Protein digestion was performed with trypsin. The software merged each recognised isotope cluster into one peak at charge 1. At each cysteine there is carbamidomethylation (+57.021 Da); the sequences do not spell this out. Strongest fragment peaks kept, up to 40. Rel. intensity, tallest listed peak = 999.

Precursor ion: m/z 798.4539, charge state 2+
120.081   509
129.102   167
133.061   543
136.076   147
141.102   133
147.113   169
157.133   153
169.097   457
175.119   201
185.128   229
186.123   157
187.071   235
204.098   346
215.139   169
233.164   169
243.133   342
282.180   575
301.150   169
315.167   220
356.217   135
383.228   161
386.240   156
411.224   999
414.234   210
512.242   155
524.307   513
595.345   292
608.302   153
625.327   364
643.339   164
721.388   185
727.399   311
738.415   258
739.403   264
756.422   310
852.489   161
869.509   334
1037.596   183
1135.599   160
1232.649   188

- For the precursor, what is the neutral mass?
  The expression (m/z − 1.00728) × 2 evaluates to 1594.893 Da.

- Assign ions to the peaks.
  y1+: 133.061
y2-NH3+: 187.071
y2+: 204.098
int IPA: 282.180
int SNV: 301.150
b3+: 315.167
int LEL: 356.217
a4+: 386.240
int PALE: 411.224
b4+: 414.234
int PALEL: 524.307
int PALELA: 595.345
b6-H2O+: 625.327
b6+: 643.339
y7+: 727.399
b7-H2O+: 738.415
b7-NH3+: 739.403
b7+: 756.422
b8-NH3+: 852.489
b8+: 869.509
b10+: 1037.596

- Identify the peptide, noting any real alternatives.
  1. ISNVQTIIPALELAN (0.99)

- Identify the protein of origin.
  Heat shock protein 60 (Hsp60, A0A2H1WYZ7, Spodoptera frugiperda), residues 249 to 263; number of other genes with the same peptide: 2.

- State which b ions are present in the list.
  b3, b4, b6, b7, b8 and b10.

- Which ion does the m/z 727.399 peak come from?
  You are looking at y7+ at m/z 727.399, which corresponds to the last 7 residues (PALELAN), charge 1+.

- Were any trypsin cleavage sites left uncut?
  Missed sites: 0.